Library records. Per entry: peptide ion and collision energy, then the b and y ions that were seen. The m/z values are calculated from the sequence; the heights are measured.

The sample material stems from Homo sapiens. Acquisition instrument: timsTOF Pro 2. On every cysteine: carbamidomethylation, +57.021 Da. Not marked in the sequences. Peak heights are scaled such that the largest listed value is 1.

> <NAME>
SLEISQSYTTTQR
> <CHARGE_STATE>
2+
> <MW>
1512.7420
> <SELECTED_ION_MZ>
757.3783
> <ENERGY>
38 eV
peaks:
330.166 (int. 0.416) (b3); 404.225 (int. 0.747) (y3); 443.250 (int. 0.428) (b4); 505.273 (int. 0.968) (y4)
530.282 (int. 0.156) (b5); 606.321 (int. 0.312) (y5); 769.384 (int. 0.539) (y6); 856.416 (int. 0.825) (y7)
984.474 (int. 0.708) (y8); 1071.506 (int. 1.000) (y9); 1184.591 (int. 0.565) (y10); 1313.633 (int. 0.195) (y11)

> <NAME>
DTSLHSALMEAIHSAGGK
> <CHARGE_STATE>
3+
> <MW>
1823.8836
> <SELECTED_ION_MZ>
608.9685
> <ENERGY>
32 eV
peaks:
278.646 (int. 0.886) (y6²⁺); 335.188 (int. 0.233) (y7²⁺); 370.706 (int. 1.000) (y8²⁺); 417.198 (int. 0.431) (b4)
419.225 (int. 0.456) (y5); 543.250 (int. 0.485) (b10²⁺); 554.257 (int. 0.584) (b5); 556.284 (int. 0.371) (y6)
557.290 (int. 0.560) (y11²⁺); 592.808 (int. 0.861) (y12²⁺); 636.324 (int. 0.366) (y13²⁺); 641.289 (int. 0.248) (b6)
669.368 (int. 0.584) (y7); 704.854 (int. 0.723) (y14²⁺); 712.326 (int. 0.441) (b7); 740.405 (int. 0.495) (y8)
761.396 (int. 0.366) (y15²⁺); 804.912 (int. 0.327) (y16²⁺); 825.410 (int. 0.619) (b8); 839.896 (int. 0.381) (b17²⁺)
869.448 (int. 0.307) (y9); 956.451 (int. 0.317) (b9); 1000.488 (int. 0.257) (y10); 1156.530 (int. 0.153) (b11)
1269.614 (int. 0.490) (b12)

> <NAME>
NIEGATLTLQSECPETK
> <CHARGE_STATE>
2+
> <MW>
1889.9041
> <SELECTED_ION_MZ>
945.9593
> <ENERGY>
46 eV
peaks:
357.177 (int. 0.650) (b3); 474.256 (int. 0.490) (y4); 485.235 (int. 0.446) (b5); 586.283 (int. 0.694) (b6)
634.286 (int. 0.701) (y5); 699.367 (int. 1.000) (b7); 850.361 (int. 0.268) (y7); 913.499 (int. 0.567) (b9)
978.420 (int. 0.580) (y8); 1305.635 (int. 0.191) (y11); 1534.742 (int. 0.682) (y14); 1663.784 (int. 0.318) (y15)

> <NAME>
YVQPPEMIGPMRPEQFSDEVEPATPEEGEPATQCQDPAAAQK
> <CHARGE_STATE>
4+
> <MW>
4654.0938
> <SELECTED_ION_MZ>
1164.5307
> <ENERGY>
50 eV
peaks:
263.139 (int. 0.405) (b2); 346.208 (int. 0.409) (y3); 391.198 (int. 0.673) (b3); 417.246 (int. 0.350) (y4)
488.250 (int. 0.527) (b4); 494.729 (int. 1.000) (y9²⁺); 558.759 (int. 0.700) (y10²⁺); 585.336 (int. 0.473) (y6)
693.328 (int. 0.382) (y13²⁺); 700.347 (int. 0.223) (b12²⁺); 700.362 (int. 0.427) (y7); 757.849 (int. 0.836) (y14²⁺)
813.394 (int. 0.127) (b14²⁺); 828.421 (int. 0.291) (y8); 850.881 (int. 0.364) (y16²⁺); 877.424 (int. 0.586) (b15²⁺)
950.958 (int. 0.086) (b16²⁺); 958.470 (int. 0.427) (b8); 963.929 (int. 0.482) (y18²⁺); 988.452 (int. 0.914) (y9)
1014.452 (int. 0.523) (y19²⁺); 1015.492 (int. 0.318) (b9); 1098.497 (int. 0.345) (y21²⁺); 1116.509 (int. 0.673) (b19²⁺)
1116.510 (int. 0.095) (y10); 1163.019 (int. 0.636) (y22²⁺); 1166.043 (int. 0.568) (b20²⁺); 1217.558 (int. 0.173) (y11)
1230.564 (int. 0.604) (b21²⁺); 1279.091 (int. 0.218) (b22²⁺); 1288.595 (int. 0.805) (y12); 1365.133 (int. 0.109) (b24²⁺)
1385.648 (int. 0.436) (y13); 1542.702 (int. 0.446) (b27²⁺); 1571.712 (int. 0.227) (y15); 1635.734 (int. 0.327) (b29²⁺)